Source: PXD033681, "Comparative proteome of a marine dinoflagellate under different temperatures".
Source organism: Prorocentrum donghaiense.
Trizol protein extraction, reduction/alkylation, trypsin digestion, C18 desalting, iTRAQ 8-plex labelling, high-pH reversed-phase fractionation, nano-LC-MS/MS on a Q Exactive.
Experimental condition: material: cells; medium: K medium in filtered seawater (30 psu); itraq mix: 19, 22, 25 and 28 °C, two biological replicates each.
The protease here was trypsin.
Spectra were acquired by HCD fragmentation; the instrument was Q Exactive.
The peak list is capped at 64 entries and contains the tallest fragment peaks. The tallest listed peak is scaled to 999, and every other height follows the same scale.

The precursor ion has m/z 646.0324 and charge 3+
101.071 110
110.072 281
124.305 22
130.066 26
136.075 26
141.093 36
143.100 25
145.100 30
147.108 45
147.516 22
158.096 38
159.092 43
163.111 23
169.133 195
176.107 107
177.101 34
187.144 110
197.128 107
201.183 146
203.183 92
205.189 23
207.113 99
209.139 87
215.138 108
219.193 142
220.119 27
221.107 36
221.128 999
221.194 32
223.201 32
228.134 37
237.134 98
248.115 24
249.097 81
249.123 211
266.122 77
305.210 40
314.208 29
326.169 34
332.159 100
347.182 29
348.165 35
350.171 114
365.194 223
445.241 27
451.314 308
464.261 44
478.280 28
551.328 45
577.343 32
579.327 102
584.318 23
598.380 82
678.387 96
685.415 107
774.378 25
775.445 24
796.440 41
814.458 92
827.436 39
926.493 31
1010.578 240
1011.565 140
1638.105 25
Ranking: {"TFTLVQHVPVESFK[iTRAQ8plex]": "99%"}
Chemical formula: C84[13C]7H142N21[15N]O24 | Mass error: -1.0 ppm | Matched intensity: 69% | Backbone bonds with an ion: 8 of 13 | Observed mass: 1935.075 Da | Order not fixed by the main ion series: T1-F2, L4-H7, P9-V10
Ions assigned: Imm-Q = 101.071, Imm-H = 110.072, int(VP-CO) = 169.133, int(TL-CO) = 187.144, int(VP) = 197.128, int(HV-CO) = 209.139, int(TL) = 215.138, a2 = 221.128, int(VQ) = 228.134, int(HV) = 237.134, b2 = 249.123, int(QH) = 266.122, whole tag = 305.210, int(TLV) = 314.208, int(PVE) = 326.169, b3-H2O = 332.159, b3 = 350.171, int(VQH) = 365.194, b4-H2O = 445.241, y1 = 451.314, int(VQHV) = 464.261, y2 = 598.380, y3 = 685.415, y4-H2O = 796.440, y4 = 814.458, b7 = 827.436, b8 = 926.493, y6 = 1010.578